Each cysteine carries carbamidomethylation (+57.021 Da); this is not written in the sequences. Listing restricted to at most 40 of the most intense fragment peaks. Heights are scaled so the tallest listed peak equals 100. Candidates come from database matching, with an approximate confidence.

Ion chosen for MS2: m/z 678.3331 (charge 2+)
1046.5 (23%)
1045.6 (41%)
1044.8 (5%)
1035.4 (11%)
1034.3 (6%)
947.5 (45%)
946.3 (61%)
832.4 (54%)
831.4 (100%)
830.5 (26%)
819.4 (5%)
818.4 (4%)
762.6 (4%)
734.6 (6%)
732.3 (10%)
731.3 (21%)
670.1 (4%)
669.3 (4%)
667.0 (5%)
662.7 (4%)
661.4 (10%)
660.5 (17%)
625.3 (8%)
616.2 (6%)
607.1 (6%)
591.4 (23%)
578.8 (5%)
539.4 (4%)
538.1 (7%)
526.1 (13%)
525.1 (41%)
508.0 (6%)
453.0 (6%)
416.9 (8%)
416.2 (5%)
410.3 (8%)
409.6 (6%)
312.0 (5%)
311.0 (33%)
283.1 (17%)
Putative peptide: FYVDPPVFTDR
Confidence: 99%
Mods: none
Neutral mass: 1354.652 Da
Order taken from the database: F1-Y2, P5-V7, F8-R11
Fragment ions:
538.1 → y4
831.4 → y7
416.2 → y7++
946.3 → y8
1045.6 → y9
311.0 → b2
410.3 → b3
525.1 → b4
818.4 → b7
283.1 → a2
669.3 → prec-H2O++
526.1 → b4 iso1
832.4 → y7 iso1
947.5 → y8 iso1
1046.5 → y9 iso1

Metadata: The sample analysed here came from Oryza sativa. Sample conditions: material: undifferentiated cultured cells; extract: tryptic digest; fraction: IEF fraction 1. Cleaved with trypsin. These spectra were measured on LTQ Orbitrap. Expect fragment mass errors of up to 0.5 m/z.